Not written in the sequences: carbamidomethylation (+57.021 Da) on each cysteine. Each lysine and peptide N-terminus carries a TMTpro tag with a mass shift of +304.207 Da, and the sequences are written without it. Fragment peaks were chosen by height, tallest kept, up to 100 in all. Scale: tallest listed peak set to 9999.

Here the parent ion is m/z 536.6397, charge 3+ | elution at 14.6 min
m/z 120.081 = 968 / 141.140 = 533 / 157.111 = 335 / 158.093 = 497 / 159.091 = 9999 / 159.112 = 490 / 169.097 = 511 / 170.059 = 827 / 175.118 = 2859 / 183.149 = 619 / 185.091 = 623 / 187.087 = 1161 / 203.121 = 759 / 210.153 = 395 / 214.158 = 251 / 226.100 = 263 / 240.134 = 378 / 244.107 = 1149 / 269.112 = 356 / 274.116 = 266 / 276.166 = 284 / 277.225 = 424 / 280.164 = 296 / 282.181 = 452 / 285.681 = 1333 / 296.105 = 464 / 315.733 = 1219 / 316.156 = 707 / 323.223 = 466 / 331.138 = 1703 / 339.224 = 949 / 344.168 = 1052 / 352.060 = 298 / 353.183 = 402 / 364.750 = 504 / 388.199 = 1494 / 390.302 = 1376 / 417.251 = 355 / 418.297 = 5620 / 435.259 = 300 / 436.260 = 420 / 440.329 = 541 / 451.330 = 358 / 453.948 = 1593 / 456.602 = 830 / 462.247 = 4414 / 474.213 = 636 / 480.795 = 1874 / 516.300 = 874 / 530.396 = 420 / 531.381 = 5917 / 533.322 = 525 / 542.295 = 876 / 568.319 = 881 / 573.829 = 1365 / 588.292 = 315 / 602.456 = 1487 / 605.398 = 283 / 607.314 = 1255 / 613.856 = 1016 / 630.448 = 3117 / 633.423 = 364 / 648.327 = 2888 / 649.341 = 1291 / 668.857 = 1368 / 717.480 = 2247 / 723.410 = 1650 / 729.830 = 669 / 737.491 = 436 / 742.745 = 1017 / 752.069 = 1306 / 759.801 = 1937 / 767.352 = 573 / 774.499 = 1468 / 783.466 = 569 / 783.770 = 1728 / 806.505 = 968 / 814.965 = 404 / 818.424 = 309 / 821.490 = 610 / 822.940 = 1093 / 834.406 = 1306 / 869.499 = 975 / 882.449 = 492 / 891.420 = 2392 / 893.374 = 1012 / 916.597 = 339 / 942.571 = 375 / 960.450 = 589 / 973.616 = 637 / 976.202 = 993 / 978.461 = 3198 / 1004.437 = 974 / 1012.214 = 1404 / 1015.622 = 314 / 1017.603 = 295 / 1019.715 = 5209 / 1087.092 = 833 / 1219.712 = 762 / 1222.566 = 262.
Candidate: LLVSGWWGMVR
P(correct): 99%
PTMs: only the fixed ones
Chemical formula: C70[13C]7H119N17[15N]2O16S
Mass error: -0.4 ppm
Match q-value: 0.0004
Protein match: Delta(14)-sterol reductase TM7SF2 (TM7SF2, O76062)
Location: 337-347
Observed mass: 1606.897 Da
What each peak is: y1 175.118 | y4 462.247 | y5 648.327 | y6 834.406 | y7 891.420 | y8 978.461 | b1 418.297 | b2 531.381 | b3 630.448 | b4 717.480 | b5 774.499 | y1-NH3 158.093 | y3-NH3 388.199 | y5-NH3^2+ 316.156 | y8-H2O 960.450 | b6-H2O 942.571 | a1 390.302 | a3 602.456 | int. GW 244.107 | int. SGW 331.138 | int. WGMV 474.213 | W immonium 159.091

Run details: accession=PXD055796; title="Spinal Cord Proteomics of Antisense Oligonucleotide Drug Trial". Organism: Homo sapiens. Experimental condition: run type: fraction series; material: spinal cord tissue; extract: high-pH reversed-phase peptide fraction; fraction: 58. Proteins were subjected to digestion with trypsin. Instrument: Orbitrap Astral, HCD.